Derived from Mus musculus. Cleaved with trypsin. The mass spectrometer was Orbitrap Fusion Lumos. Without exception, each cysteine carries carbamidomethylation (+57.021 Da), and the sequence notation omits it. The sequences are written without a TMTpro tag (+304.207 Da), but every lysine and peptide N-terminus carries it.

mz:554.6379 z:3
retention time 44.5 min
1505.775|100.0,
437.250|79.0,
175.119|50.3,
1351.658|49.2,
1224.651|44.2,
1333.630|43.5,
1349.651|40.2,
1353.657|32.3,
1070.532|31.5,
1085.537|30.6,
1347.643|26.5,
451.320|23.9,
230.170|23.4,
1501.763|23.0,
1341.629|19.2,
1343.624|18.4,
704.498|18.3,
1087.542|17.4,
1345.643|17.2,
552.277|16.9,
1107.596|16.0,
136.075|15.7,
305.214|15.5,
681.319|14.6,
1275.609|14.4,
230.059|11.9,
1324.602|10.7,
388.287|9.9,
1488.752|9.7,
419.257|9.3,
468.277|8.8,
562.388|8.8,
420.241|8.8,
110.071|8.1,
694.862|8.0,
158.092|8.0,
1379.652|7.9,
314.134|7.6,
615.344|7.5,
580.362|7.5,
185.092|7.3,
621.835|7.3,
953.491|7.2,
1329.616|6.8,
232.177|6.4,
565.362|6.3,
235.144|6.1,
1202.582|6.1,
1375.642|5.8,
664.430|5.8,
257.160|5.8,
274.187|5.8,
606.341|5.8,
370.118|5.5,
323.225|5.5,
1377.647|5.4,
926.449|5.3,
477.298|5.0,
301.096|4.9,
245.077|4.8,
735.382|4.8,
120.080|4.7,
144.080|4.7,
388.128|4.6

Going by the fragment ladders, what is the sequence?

Neutral mass 1660.892 Da (precursor m/z 554.6379, 3+).

In the y series, reading runs from the C-terminus and begins at water plus a proton (19.018):
y1 175.119: +156.101 = R
y2 274.187: +99.068 = V
y3 437.250: +163.063 = Y
y4 552.277: +115.027 = D
y5 681.319: +129.042 = E
The last y ion falls 980.58 short of MH+, which corresponds to a stretch of undetermined residues

Sequence with mass gaps: [980.58]EDYVR.

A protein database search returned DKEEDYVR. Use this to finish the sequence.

980.58 Da is (tmtpro)-DK(tmtpro)E, whose residues add up to 980.579.
Whole peptide: calculated 1660.892 Da, measured 1660.892.

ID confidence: firm
Explained peaks: {"y1+": 175.119, "y2+": 274.187, "y3+": 437.250, "y4+": 552.277, "y5+": 681.319, "y7++": 621.835, "b1+": 420.241, "b6++": 694.862, "y1-NH3+": 158.092, "y2-NH3+": 257.160, "y7-H2O+": 1224.651, "imm. Y": 136.075, "cleaved tag": 305.214}